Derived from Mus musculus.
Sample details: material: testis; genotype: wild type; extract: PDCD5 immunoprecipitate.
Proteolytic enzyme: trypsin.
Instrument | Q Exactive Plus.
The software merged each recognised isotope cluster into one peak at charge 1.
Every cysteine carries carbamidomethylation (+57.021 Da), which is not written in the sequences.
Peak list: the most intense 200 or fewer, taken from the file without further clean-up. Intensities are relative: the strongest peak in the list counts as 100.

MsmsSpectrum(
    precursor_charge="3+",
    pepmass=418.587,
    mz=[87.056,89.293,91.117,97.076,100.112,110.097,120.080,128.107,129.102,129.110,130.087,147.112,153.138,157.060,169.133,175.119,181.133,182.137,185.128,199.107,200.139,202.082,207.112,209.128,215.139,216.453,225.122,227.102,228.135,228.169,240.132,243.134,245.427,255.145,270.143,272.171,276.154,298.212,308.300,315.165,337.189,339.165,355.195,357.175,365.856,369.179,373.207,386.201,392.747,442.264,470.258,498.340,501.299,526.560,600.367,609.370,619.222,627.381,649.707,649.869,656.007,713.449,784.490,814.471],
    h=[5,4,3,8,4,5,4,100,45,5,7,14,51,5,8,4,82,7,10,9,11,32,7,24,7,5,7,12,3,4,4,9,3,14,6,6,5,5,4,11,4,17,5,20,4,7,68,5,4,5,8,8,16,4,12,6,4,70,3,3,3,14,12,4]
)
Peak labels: 147.112 -> y1+ +K, 276.154 -> y2+ +E, 373.207 -> y3+ +P, 501.299 -> y4+ +K, 600.367 -> y5+ +V, 713.449 -> y6+ +L, 784.490 -> y7+ +A, 392.747 -> y7++, 243.134 -> b2+ +(ac)-LS, 357.175 -> b3+ +N, 470.258 -> b4+ +L, 129.102 -> y1-H2O+, 130.087 -> y1-NH3+, 355.195 -> y3-H2O+, 225.122 -> b2-H2O+, 339.165 -> b3-H2O+, 128.107 -> a1+, 215.139 -> a2+, 442.264 -> a4+, 298.212 -> internal LAL, 315.165 -> internal SNL, 386.201 -> internal SNLA, 87.056 -> imm. N, 129.110 -> a1+ isotope
Assignment: (ac)-LSNLALVKPEK (confidence 90%)
Explained intensity: 47%
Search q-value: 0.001
Source protein: Programmed cell death protein 5 (Pdcd5, P56812)
Protein positions: 56-66
Observed mass: 1252.739 Da
Order taken from the database: L1-S2